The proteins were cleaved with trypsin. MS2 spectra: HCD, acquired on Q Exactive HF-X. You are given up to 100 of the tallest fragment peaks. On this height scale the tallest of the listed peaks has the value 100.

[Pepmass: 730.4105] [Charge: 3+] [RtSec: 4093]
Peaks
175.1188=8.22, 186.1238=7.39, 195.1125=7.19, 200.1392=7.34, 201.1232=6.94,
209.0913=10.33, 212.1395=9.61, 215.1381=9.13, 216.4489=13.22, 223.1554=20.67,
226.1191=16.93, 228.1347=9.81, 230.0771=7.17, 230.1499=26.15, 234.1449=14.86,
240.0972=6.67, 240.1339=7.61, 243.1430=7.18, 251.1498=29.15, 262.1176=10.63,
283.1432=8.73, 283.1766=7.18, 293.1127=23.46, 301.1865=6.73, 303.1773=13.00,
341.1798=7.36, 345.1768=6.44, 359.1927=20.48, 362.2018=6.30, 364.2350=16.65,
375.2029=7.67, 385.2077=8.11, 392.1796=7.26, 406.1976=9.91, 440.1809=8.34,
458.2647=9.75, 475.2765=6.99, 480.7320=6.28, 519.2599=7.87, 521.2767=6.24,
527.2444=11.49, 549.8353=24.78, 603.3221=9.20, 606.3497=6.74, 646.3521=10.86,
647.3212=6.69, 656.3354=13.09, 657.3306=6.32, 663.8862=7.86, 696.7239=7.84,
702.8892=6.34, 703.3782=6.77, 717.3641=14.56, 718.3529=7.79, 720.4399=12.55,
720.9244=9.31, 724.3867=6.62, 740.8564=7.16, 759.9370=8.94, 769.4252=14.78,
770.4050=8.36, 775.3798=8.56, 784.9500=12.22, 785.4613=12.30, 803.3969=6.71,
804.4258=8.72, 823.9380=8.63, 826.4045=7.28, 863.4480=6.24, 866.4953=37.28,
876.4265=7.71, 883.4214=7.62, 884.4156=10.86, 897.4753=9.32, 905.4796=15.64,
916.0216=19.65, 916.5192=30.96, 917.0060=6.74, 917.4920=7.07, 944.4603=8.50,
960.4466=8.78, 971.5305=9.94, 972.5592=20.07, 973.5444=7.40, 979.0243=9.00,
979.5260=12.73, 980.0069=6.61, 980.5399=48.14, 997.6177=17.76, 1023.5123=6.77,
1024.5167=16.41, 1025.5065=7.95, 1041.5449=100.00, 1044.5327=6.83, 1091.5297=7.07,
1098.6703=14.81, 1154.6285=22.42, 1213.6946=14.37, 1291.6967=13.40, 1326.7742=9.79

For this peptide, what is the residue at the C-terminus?
Lysine, i.e. K.

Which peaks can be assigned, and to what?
{"b2-H2O": 212.14, "b2": 230.15, "y2": 234.14, "b3-H2O": 341.18, "y3-NH3": 345.18, "b3": 359.19, "y3": 362.20, "internal-EVY": 392.18, "internal-YEL": 406.20, "b4": 458.26, "y10++": 549.84, "b5-H2O": 603.32, "y12++": 663.89, "y18+++": 696.72, "y13++": 720.44, "y14++": 784.95, "b7": 863.45, "y15++": 866.50, "y16++": 916.02, "y16++ 13C": 916.52, "y17-H2O++": 971.53, "y17++": 980.54, "y9": 997.62, "y10": 1098.67, "y11": 1213.69, "y12": 1326.77}

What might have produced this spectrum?
TKEVYELLDTPGRVLLQSK (almost certain, 99%)